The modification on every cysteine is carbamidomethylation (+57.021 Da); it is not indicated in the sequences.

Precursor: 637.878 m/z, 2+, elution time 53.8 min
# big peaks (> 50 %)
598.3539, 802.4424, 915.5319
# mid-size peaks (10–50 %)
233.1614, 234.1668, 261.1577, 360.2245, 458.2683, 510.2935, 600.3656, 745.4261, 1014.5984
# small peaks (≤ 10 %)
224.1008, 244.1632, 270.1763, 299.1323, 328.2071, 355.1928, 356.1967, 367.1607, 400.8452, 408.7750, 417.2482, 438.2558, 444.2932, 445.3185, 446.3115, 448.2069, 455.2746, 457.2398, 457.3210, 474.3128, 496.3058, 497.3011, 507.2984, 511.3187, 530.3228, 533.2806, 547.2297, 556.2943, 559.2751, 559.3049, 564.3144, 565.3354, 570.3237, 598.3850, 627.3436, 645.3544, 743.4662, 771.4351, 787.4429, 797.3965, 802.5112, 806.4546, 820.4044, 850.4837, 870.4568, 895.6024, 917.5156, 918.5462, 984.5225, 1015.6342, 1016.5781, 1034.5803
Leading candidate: FLVIGFPSGIPK (99%)
Modified residues: none
Calculated mass: 1273.7434 Da
Matched intensity: 60%
Bond coverage: 6 of 11
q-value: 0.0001
Protein: Quinone oxidoreductase (CCNA_00095, A0A0H3C4H1)
Species: Caulobacter vibrioides
Neutral mass: 1273.741 Da
Order not fixed by the main ion series: F1-L2, P7-I10, P11-K12
Fragment ions:
m/z 244.1632: y2
m/z 598.3539: y6
m/z 745.4261: y7
m/z 802.4424: y8
m/z 915.5319: y9
m/z 458.2683: y9²⁺
m/z 1014.5984: y10
m/z 261.1577: b2
m/z 360.2245: b3
m/z 233.1614: a2
m/z 417.2482: internal VIGF

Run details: Biological source: Caulobacter vibrioides NA1000. Sample conditions: strain: NA1000; medium: PYE. Digested with trypsin. Spectra were acquired on timsTOF Pro.